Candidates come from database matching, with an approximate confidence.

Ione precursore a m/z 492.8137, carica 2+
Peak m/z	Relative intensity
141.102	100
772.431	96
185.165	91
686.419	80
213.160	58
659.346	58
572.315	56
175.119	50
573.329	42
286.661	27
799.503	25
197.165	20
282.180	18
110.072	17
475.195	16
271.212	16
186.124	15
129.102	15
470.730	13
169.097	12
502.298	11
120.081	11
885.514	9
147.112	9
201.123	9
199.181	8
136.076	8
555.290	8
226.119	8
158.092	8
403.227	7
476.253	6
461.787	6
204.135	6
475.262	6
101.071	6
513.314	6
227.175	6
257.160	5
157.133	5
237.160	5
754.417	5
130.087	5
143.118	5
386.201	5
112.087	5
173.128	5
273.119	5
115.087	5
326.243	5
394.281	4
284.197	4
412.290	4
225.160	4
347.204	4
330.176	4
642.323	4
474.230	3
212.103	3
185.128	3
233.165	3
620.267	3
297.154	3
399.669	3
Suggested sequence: K(+57.02)IIAVIDR [more likely than not, 75%]; or (+57.02)-KIIAVIDR [less likely, 10%]
Too few site-determining ions to place the modification firmly.
Explained peaks for the leading candidate:
686.42 y6
175.12 y1
573.33 y5
799.50 y7
282.18 b2-NH3
271.21 a2
502.30 y4
158.09 y1-NH3
403.23 y3
386.20 y3-NH3
112.09 R-NH3 immonium
273.12 y2-NH3
394.28 b3-H2O
284.20 int(IAV)
412.29 b3
233.17 b4-H2O(2+)

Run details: Digested with trypsin. The measurements used Q Exactive HF as the mass spectrometer and HCD for fragmentation.